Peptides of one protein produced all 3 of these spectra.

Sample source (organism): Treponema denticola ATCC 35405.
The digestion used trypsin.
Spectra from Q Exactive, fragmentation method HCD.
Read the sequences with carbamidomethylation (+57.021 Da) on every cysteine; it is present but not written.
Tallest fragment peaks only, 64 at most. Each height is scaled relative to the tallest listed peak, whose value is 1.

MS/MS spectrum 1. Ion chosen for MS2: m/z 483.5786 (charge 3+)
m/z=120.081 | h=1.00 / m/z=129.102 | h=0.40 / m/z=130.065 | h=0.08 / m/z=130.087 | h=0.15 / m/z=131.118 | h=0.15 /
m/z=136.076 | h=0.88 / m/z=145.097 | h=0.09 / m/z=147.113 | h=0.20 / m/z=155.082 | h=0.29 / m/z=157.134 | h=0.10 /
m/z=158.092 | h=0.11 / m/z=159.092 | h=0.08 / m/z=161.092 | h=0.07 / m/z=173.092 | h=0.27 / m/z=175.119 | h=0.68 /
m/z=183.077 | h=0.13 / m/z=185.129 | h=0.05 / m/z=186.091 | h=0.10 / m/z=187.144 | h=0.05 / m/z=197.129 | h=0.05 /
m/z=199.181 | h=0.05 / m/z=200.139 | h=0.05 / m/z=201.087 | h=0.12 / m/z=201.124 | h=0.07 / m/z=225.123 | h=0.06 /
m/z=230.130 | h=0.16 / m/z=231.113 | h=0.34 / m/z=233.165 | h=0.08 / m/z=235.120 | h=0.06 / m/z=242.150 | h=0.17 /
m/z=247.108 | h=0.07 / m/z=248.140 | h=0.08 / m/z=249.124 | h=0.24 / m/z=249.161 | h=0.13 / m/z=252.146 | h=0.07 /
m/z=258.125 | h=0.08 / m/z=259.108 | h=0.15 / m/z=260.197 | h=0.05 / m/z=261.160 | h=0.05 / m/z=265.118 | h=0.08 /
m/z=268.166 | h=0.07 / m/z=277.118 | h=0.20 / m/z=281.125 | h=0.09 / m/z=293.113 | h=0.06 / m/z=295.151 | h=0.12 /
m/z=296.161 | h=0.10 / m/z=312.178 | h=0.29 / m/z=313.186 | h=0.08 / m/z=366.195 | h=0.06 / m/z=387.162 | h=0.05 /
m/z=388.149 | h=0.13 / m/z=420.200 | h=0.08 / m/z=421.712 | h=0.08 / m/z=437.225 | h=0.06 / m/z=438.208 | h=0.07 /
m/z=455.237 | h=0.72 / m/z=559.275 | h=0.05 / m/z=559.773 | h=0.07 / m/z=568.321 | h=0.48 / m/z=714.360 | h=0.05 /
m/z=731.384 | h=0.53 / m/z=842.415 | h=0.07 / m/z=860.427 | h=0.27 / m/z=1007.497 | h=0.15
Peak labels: y1 at 175.119 | y2 at 312.178 | y3 at 455.237 | y4 at 568.321 | y5 at 731.384 | y5++ at 366.195 | y6 at 860.427 | y7 at 1007.497 | b2 at 201.087 | y1-NH3 at 158.092 | y2-NH3 at 295.151 | y3-H2O at 437.225 | y3-NH3 at 438.208 | y5-NH3 at 714.360 | y6-H2O at 842.415 | y6-H2O++ at 421.712 | y8-H2O++ at 559.275 | y8-NH3++ at 559.773 | b2-H2O at 183.077 | b3-H2O at 296.161 | a2 at 173.092 | internal-AL-CO at 157.134 | internal-AL at 185.129 | internal-LQ at 242.150 | internal-FE-CO at 249.124 | internal-FE-H2O at 259.108 | internal-EY-CO at 265.118 | internal-FE at 277.118 | internal-E(+14.02)H at 281.125 | internal-EY at 293.113 | internal-ALQ at 313.186 | imm F at 120.081 | imm Y at 136.076
Candidate: EALQFEYIE(+14.02)HR
Posterior probability: 90%
Not ruled out: -

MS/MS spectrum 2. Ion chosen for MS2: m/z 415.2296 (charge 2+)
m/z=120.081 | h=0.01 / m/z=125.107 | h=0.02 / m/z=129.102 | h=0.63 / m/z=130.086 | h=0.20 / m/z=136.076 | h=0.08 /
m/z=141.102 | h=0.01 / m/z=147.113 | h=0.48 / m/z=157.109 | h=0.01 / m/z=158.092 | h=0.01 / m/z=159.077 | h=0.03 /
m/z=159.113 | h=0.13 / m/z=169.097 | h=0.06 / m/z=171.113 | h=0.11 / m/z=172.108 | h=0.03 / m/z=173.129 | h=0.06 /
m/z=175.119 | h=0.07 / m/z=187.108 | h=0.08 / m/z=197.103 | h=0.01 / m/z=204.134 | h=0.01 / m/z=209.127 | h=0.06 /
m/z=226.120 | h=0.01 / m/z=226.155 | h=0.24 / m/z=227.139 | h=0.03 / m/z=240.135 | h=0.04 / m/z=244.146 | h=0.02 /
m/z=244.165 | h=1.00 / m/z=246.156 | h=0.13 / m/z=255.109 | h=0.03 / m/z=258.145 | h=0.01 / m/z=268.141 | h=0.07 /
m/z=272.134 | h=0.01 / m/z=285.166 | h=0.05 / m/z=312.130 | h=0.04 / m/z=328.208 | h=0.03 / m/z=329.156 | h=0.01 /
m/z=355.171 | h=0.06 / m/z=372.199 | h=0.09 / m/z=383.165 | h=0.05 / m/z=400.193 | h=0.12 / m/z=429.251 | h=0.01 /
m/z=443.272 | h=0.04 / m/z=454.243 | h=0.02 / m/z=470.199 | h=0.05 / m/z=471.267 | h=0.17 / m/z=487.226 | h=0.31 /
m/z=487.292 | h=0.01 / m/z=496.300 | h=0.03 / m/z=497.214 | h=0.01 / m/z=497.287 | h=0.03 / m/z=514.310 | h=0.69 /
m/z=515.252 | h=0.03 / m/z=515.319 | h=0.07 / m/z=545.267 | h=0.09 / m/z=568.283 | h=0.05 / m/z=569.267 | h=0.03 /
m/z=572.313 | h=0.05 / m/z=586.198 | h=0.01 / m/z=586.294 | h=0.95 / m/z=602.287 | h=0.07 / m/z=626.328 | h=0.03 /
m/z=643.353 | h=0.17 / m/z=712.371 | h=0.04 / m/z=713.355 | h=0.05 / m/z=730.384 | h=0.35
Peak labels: y1 at 147.113 | y2 at 244.165 | y5 at 572.313 | y6 at 643.353 | y7 at 730.384 | b2 at 187.108 | b3 at 258.145 | b5 at 471.267 | b6 at 586.294 | y1-H2O at 129.102 | y1-NH3 at 130.086 | y2-H2O at 226.155 | y2-NH3 at 227.139 | y4-H2O at 497.287 | y6-NH3 at 626.328 | y7-H2O at 712.371 | y7-NH3 at 713.355 | b2-H2O at 169.097 | b3-H2O at 240.135 | b5-NH3 at 454.243 | b6-H2O at 568.283 | b6-NH3 at 569.267 | a2 at 159.113 | a5 at 443.272 | internal-SA at 159.077 | internal-RD at 272.134 | internal-AGR at 285.166 | internal-GRD at 329.156 | internal-SAGR at 372.199 | internal-AGRD at 400.193
Candidate: VSAGRDPK
Posterior probability: 99%
Not ruled out: -

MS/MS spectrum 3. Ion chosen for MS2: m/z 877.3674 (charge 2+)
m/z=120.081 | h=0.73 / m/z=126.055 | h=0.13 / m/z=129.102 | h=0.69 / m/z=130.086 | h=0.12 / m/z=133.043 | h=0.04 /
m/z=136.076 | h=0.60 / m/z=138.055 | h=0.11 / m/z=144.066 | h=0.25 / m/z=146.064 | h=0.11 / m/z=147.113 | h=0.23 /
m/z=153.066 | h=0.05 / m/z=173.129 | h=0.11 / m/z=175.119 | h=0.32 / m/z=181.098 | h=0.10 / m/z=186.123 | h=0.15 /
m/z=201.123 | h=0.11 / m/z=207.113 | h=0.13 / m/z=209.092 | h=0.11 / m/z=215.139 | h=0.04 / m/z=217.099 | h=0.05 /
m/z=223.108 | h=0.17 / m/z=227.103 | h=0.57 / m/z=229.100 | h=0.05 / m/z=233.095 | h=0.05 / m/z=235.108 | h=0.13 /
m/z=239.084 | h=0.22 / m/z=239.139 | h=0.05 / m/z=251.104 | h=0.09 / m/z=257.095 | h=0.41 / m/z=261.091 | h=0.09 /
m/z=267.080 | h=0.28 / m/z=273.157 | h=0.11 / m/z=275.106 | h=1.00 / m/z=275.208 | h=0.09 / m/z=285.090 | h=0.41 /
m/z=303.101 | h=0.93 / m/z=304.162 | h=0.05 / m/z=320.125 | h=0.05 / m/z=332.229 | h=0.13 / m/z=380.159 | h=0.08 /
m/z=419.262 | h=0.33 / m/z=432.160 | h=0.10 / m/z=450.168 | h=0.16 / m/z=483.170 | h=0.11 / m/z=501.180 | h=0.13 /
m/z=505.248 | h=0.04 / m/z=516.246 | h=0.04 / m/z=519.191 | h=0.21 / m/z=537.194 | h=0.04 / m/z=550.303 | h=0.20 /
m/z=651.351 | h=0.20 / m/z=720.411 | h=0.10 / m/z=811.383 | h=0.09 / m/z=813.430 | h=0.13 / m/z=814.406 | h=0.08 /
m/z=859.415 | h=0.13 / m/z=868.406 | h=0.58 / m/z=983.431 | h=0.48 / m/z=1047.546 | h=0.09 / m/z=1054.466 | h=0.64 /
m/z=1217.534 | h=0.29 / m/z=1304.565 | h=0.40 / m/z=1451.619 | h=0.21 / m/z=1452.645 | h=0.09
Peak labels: y1 at 147.113 | y2 at 275.208 | y3 at 332.229 | y4 at 419.262 | y5 at 550.303 | y6 at 651.351 | y7 at 811.383 | y8 at 868.406 | y9 at 983.431 | y10 at 1054.466 | y11 at 1217.534 | y12 at 1304.565 | y13 at 1451.619 | b2 at 303.101 | b3 at 450.168 | y1-H2O at 129.102 | y1-NH3 at 130.086 | b2-H2O at 285.090 | b3-H2O at 432.160 | b4-H2O at 519.191 | a2 at 275.106 | internal-GK at 186.123 | internal-FS-CO at 207.113 | internal-FS-H2O at 217.099 | internal-SY-CO at 223.108 | internal-TM at 233.095 | internal-FS at 235.108 | internal-SY at 251.104 | internal-SGK at 273.157 | internal-TMS at 320.125 | imm F at 120.081 | imm C(cam) at 133.043 | imm Y at 136.076
Candidate: (+26.02)-EM(+15.99)FSYADGCTMSGKK
Posterior probability: 85%
Not ruled out: -

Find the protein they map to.
Tyrosine phenol-lyase (tpl, Q73NN4).

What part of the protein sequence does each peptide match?
EMFSYADGCTMSGKK (246-260), EALQFEYIEHR (311-321), VSAGRDPK (387-394).

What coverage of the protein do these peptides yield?
In residues: 34 of 459, or 7%.